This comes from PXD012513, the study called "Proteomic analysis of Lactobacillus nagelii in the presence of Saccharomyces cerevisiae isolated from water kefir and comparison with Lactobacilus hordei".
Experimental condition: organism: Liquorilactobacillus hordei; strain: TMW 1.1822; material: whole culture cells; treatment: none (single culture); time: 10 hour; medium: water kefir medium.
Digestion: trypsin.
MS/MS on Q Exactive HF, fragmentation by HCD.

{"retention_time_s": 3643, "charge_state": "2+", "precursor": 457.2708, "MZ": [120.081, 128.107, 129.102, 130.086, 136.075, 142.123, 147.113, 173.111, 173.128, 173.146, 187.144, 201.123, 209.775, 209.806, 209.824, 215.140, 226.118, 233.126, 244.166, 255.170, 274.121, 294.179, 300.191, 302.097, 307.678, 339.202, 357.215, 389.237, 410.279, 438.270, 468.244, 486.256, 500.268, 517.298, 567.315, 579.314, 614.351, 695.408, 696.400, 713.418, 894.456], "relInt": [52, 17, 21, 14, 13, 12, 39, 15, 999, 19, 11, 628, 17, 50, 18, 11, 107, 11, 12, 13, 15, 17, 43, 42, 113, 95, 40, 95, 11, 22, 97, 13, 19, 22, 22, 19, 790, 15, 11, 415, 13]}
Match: SIVPQLEK
Match confidence: 99%
Formula: C41H72N10O13
Precursor error: -1.1 ppm
Share of listed intensity explained: 89%
Source protein: Polyphosphate kinase (ppk, A0A3S6QNH4)
Organism: Liquorilactobacillus hordei
Observed mass: 912.527 Da
Residues the ladder does not order: S1-I2, L6-E7
Interpreted peaks: a2 173.128 | y5 614.351 | b2 201.123 | y6 713.418 | y5^2+ 307.678 | int. PQ 226.118 | int. PQLE 468.244 | y3 389.237 | int. PQL 339.202 | b3 300.191 | y6^2+ 357.215 | y1 147.113 | int. IVPQ 438.270 | y4 517.298 | y1-H2O 129.102 | y4-NH3 500.268 | y6-H2O 695.408 | y1-NH3 130.086